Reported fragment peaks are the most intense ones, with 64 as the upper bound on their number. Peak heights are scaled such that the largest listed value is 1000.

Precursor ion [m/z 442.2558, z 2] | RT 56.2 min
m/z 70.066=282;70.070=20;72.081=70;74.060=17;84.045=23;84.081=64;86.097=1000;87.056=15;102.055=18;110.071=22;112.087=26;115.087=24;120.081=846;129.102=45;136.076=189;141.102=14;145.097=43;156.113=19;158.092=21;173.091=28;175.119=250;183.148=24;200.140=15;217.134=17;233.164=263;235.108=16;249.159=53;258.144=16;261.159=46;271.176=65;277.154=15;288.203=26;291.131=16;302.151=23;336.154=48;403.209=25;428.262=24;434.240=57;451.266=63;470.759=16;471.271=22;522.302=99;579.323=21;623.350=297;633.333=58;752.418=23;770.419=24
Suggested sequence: LFTAYLR
Estimated confidence: high, 99%
Close rivals: -
Intensity explained: 79% | Bond coverage: 6 of 6 | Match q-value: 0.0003 | Measured neutral mass: 882.497 Da | Residues whose order the peaks leave open: none
Fragment ions: 175.12 y1 | 288.20 y2 | 451.27 y3 | 522.30 y4 | 623.35 y5 | 770.42 y6 | 261.16 b2 | 158.09 y1-NH3 | 271.18 y2-NH3 | 434.24 y3-NH3 | 233.16 a2 | 145.10 internal TA-CO | 173.09 internal TA | 235.11 internal AY | 249.16 internal YL-CO | 277.15 internal YL | 336.15 internal TAY | 74.06 immonium T | 86.10 immonium L/I | 112.09 immonium R-NH3 | 120.08 immonium F | 136.08 immonium Y

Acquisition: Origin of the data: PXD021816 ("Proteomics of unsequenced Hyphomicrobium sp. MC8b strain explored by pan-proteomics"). Organism: Hyphomicrobium sp. MC8b. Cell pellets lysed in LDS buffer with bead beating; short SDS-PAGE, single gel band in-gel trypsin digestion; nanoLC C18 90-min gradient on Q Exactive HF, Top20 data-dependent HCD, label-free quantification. Sample conditions: strain: MC8b; material: cells; medium: mineral minimal medium; time: exponential phase; genome: PRJEB40967. Protease: trypsin. Mass spectrometer: Q Exactive HF.